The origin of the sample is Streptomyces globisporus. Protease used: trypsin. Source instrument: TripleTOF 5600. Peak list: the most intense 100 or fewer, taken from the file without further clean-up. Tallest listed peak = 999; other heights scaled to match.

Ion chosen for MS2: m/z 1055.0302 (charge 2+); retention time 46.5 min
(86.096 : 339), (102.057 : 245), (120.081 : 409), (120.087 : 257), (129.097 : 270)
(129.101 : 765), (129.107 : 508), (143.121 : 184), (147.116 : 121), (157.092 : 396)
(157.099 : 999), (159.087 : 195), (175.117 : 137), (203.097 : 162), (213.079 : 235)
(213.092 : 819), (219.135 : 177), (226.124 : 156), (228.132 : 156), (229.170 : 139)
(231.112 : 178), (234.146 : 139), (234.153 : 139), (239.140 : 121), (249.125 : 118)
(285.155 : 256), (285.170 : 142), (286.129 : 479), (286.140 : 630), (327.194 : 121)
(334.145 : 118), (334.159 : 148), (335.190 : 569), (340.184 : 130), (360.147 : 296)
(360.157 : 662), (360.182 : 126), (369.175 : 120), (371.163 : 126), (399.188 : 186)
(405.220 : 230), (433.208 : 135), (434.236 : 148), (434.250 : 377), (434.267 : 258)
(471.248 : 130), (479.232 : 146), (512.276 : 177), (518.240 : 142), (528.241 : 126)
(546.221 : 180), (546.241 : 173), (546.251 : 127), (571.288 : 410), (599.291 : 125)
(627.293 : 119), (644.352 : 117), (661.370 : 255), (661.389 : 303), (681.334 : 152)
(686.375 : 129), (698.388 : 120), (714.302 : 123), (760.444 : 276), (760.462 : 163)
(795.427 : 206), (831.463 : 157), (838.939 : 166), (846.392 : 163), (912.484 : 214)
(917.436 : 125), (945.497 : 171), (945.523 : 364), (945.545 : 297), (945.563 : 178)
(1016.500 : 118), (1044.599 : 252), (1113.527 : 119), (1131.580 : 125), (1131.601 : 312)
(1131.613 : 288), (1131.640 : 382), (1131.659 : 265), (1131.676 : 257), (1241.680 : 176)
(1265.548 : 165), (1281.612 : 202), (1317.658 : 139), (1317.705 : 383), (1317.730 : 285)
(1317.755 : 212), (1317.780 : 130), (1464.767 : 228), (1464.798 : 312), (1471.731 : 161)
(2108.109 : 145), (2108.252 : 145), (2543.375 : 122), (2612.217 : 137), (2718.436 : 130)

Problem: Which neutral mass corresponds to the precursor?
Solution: Neutral mass: 2108.046 Da; formula: (m/z − 1.00728) × 2.

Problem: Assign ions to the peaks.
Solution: [(147.116, "y1"), (234.146, "y2"), (335.190, "y3"), (434.267, "y4"), (661.389, "y6"), (760.462, "y7"), (945.545, "y9"), (1044.599, "y10"), (1131.640, "y11"), (1317.705, "y12"), (1464.798, "y13"), (838.939, "y15²⁺"), (912.484, "y16²⁺"), (157.099, "b2"), (286.140, "b3"), (433.208, "b4"), (644.352, "y6-NH3"), (129.101, "a2"), (285.155, "internal VNA"), (360.157, "internal FPD"), (546.241, "internal PDFW"), (86.096, "immonium L/I"), (102.057, "immonium E"), (120.081, "immonium F")]

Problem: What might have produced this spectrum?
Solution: GVEFPDFWSVNAVNIVTSK [99%]

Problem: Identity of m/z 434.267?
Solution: The m/z 434.267 peak is y4, meaning the last 4 residues (VTSK), charge 1+.

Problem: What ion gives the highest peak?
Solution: The ion at m/z 157.099 is b2, corresponding to the first 2 residues (GV), charge 1+.

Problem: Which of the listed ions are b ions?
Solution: b2, b3 and b4.